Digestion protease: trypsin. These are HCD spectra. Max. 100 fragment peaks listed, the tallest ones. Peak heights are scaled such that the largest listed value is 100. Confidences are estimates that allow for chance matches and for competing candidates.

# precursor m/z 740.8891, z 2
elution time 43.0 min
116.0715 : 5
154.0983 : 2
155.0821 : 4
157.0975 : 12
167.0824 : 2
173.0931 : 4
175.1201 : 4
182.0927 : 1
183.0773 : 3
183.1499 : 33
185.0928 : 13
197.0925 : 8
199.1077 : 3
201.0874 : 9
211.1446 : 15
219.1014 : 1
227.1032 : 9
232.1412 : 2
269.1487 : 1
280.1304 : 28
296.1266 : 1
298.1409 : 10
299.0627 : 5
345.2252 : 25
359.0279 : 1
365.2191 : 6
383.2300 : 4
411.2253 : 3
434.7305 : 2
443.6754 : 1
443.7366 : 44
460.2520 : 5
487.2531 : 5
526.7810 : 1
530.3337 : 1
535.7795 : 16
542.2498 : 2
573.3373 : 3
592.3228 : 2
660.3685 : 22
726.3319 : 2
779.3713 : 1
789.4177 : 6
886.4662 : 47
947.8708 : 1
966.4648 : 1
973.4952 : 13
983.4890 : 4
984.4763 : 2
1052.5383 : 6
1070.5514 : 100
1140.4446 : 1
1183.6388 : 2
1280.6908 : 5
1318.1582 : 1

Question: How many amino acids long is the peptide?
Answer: It has 14 residues.

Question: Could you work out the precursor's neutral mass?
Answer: The value is 1479.764 Da, the product of (m/z − 1.00728) and 2.

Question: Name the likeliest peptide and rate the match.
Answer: Q(deam)APLPSPESLDLGR
ID confidence: 99%

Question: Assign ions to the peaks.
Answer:
157.0975: int PS-CO
167.0824: int PS-H2O
173.0931: a2
175.1201: y1
183.0773: b2-H2O
183.1499: int PL-CO
185.0928: int PS
199.1077: int PE-CO
201.0874: b2
211.1446: int PL
227.1032: int PE
232.1412: y2
280.1304: b3-H2O
298.1409: b3
345.2252: y3
383.2300: a4
411.2253: b4
434.7305: y8-H2O²⁺
443.7366: y8²⁺
460.2520: y4
487.2531: y9²⁺
535.7795: y10²⁺
542.2498: int PESLD
573.3373: y5
592.3228: y11²⁺
660.3685: y6
789.4177: y7
886.4662: y8
973.4952: y9
1052.5383: y10-H2O
1070.5514: y10
1183.6388: y11
1280.6908: y12

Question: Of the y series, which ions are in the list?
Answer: y1, y2, y3, y4, y5, y6, y7, y8, y9, y10, y11 and y12.

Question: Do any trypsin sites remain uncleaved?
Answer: No, none.